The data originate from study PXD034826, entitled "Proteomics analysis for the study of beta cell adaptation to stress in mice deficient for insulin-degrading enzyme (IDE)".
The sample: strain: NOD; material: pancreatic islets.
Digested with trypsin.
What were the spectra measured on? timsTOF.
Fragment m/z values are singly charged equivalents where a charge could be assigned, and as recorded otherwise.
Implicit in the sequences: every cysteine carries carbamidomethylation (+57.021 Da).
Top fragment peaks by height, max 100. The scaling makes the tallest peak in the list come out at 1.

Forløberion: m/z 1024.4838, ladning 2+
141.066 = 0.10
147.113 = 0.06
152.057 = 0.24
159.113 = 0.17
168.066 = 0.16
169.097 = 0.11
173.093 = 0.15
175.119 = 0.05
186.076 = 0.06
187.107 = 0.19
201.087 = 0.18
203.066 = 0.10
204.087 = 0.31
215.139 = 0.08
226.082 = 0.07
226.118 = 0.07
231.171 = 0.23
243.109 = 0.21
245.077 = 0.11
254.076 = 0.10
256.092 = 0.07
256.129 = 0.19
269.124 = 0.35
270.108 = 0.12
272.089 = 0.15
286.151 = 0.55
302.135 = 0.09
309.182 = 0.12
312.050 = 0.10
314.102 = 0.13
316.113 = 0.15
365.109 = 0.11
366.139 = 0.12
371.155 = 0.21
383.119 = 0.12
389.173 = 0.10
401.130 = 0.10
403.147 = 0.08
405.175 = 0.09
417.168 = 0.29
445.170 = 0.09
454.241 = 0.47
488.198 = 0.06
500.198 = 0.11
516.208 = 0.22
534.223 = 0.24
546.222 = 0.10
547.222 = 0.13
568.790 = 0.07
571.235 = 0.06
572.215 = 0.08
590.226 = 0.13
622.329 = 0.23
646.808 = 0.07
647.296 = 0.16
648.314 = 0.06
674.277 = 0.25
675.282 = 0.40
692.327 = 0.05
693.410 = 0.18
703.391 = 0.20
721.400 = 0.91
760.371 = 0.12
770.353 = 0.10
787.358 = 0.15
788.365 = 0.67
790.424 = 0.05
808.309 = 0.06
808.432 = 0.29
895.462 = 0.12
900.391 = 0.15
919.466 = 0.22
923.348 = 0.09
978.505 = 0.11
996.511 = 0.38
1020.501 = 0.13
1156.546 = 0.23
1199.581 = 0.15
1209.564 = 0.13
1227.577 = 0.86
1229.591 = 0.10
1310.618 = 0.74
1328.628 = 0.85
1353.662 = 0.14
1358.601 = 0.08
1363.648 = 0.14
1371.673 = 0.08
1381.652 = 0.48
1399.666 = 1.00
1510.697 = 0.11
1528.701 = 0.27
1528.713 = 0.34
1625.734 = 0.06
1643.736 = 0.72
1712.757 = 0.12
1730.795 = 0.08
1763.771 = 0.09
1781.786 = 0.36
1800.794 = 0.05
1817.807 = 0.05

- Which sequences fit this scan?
  ERPAPAVSSTCATAEDSSVL, 99%

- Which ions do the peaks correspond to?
    159.113 int VS-CO
  169.097 int PA
  173.093 int AT
  187.107 int VS
  201.087 int AE
  203.066 int DS
  231.171 y2+
  245.077 int ED
  269.124 b2-NH3+
  286.151 b2+
  302.135 int TAE
  316.113 int AED
  403.147 int AEDS
  454.241 b4+
  622.329 b6+
  693.410 a7+
  703.391 b7-H2O+
  721.400 b7+
  790.424 b8-H2O+
  808.432 b8+
  895.462 b9+
  900.391 b18-H2O++
  978.505 b10-H2O+
  996.511 b10+
  1156.546 b11+
  1199.581 a12+
  1209.564 b12-H2O+
  1227.577 b12+
  1310.618 b13-H2O+
  1328.628 b13+
  1371.673 a14+
  1381.652 b14-H2O+
  1399.666 b14+
  1510.697 b15-H2O+
  1528.701 b15+
  1625.734 b16-H2O+
  1643.736 b16+
  1712.757 b17-H2O+
  1817.807 b18+